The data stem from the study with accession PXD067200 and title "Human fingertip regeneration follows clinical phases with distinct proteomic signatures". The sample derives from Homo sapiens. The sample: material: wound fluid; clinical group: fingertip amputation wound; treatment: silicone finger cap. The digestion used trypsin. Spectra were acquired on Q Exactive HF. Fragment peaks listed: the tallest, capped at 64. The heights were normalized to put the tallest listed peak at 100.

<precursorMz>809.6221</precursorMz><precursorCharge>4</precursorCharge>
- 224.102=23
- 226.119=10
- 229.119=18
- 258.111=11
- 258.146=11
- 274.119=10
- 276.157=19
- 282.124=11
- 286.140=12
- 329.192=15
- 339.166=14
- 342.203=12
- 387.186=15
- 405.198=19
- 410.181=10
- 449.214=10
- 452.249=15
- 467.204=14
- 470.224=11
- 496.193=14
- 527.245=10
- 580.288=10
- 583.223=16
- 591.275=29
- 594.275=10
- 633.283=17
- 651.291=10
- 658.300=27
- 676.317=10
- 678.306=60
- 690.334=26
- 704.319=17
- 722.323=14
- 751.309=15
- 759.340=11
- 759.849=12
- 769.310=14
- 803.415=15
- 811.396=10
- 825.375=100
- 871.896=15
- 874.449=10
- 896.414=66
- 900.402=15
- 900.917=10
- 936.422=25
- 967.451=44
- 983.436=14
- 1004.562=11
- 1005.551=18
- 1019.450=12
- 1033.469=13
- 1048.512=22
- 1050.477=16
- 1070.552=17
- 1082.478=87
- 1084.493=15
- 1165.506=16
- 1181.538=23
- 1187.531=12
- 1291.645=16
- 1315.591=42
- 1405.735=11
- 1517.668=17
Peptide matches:
  DGWHSWPIAHQW[Oxidation]PQGPSAVDAAFSWEEK [0.90]
Modified residues: oxidation on W12
Formula: C150H199N39O43
Calculated monoisotopic mass: 3234.4584 Da
Precursor error: +0.3 ppm
Protein's organism: Homo sapiens
Residues the ladder does not order: D1-H4, P7-A9, P13-Q14, P16-A18, E27-K28
Matched peaks:
- 224.102=23 [unassigned]
- 226.119=10 [PQ internal]
- 229.119=18 [unassigned]
- 258.111=11 [unassigned]
- 258.146=11 [y2-H2O]
- 274.119=10 [SW internal]
- 276.157=19 [y2]
- 282.124=11 [unassigned]
- 286.140=12 [AVD internal]
- 329.192=15 [unassigned]
- 339.166=14 [unassigned]
- 342.203=12 [unassigned]
- 387.186=15 [y3-H2O]
- 405.198=19 [y3]
- 410.181=10 [unassigned]
- 449.214=10 [unassigned]
- 452.249=15 [unassigned]
- 467.204=14 [unassigned]
- 470.224=11 [PSAVD internal]
- 496.193=14 [b4]
- 527.245=10 [unassigned]
- 580.288=10 [unassigned]
- 583.223=16 [b5]
- 591.275=29 [y4]
- 594.275=10 [b10(2+)]
- 633.283=17 [unassigned]
- 651.291=10 [unassigned]
- 658.300=27 [b11(2+)]
- 676.317=10 [unassigned]
- 678.306=60 [y5]
- 690.334=26 [unassigned]
- 704.319=17 [unassigned]
- 722.323=14 [unassigned]
- 751.309=15 [unassigned]
- 759.340=11 [b12(2+)]
- 759.849=12 [b12(2+)+i]
- 769.310=14 [b6]
- 803.415=15 [unassigned]
- 811.396=10 [unassigned]
- 825.375=100 [y6]
- 871.896=15 [b14(2+)]
- 874.449=10 [unassigned]
- 896.414=66 [y7]
- 900.402=15 [b15(2+)]
- 900.917=10 [unassigned]
- 936.422=25 [unassigned]
- 967.451=44 [y8]
- 983.436=14 [b17-H2O(2+)]
- 1004.562=11 [unassigned]
- 1005.551=18 [unassigned]
- 1019.450=12 [b18-NH3(2+)]
- 1033.469=13 [unassigned]
- 1048.512=22 [unassigned]
- 1050.477=16 [b9]
- 1070.552=17 [unassigned]
- 1082.478=87 [y9]
- 1084.493=15 [y19-H2O(2+)]
- 1165.506=16 [unassigned]
- 1181.538=23 [y10]
- 1187.531=12 [b10]
- 1291.645=16 [unassigned]
- 1315.591=42 [b11]
- 1405.735=11 [unassigned]
- 1517.668=17 [b12]